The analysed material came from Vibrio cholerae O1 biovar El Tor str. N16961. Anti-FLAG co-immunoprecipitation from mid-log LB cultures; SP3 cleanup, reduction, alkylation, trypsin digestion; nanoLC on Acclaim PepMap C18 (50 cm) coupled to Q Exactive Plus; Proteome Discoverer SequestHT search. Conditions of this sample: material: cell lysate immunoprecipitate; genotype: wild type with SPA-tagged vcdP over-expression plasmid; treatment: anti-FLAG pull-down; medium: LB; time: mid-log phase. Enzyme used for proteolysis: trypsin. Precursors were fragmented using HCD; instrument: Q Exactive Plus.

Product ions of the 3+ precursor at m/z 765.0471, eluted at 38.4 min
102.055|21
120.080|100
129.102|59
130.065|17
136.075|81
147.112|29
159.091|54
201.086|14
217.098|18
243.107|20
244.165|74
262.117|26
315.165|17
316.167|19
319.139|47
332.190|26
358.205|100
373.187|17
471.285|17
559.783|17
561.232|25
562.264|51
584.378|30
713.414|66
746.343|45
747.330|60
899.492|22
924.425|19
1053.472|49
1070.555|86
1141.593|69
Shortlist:
- FNGVYTGNAEVAGNWELLNPK - 99%
Modified residues: none
Molecular formula: C104H153N27O32
Error: +0.9 ppm
Bond coverage: 13 of 20
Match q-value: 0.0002
Protein match: ABC-type transport auxiliary lipoprotein component domain-containing protein (VC_1755, Q9KR87)
Measured neutral mass: 2292.119 Da
Order not shown by the fragments: F1-N2, V4-A9, G13-N14
Matched peaks: 102.055 = E immonium, 120.080 = F immonium, 129.102 = y1-H2O, 136.075 = Y immonium, 147.112 = y1, 159.091 = W immonium, 201.086 = internal AE, 243.107 = internal GNA, 244.165 = y2, 262.117 = b2, 319.139 = b3, 358.205 = y3, 471.285 = y4, 584.378 = y5, 713.414 = y6, 899.492 = y7, 924.425 = b9, 1053.472 = b10, 1070.555 = y9, 1141.593 = y10